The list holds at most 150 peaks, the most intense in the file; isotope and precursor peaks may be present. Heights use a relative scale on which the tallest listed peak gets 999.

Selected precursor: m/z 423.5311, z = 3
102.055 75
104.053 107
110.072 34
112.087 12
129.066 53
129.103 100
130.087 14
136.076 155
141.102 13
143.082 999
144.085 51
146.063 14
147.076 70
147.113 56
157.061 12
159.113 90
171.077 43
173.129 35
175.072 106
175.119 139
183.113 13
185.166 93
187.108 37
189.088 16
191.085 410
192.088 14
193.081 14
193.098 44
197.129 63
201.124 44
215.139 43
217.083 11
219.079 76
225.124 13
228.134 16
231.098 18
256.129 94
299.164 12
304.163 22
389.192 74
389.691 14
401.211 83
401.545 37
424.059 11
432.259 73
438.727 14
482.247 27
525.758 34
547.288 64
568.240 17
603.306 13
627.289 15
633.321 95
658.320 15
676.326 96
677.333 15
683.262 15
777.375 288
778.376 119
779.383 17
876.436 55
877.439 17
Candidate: SMSSVTEDKER (confidence 0.99)
Mass error: +0.0 ppm
Matched intensity: 40%
Bonds covered: 9 of 10
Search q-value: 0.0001
Protein's organism: Homo sapiens
Ion assignments:
- 175.12: y1
- 304.16: y2
- 432.26: y3
- 547.29: y4
- 676.33: y5
- 777.38: y6
- 389.19: y6 2+
- 876.44: y7
- 438.73: y7 2+
- 482.25: y8 2+
- 525.76: y9 2+
- 219.08: b2
- 658.32: y5-H2O
- 191.09: a2
- 102.06: Imm-E
- 104.05: Imm-M
- 112.09: Imm-R-NH3
- 192.09: a2 M+1
- 389.69: y6 2+ M+1
- 677.33: y5 M+1
- 778.38: y6 M+1
- 779.38: y6 M+2
- 877.44: y7 M+1

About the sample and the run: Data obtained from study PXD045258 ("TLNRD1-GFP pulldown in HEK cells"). Taxonomy: Homo sapiens. Digest: trypsin. Tandem mass spectra were obtained on Orbitrap Fusion Lumos by means of HCD fragmentation.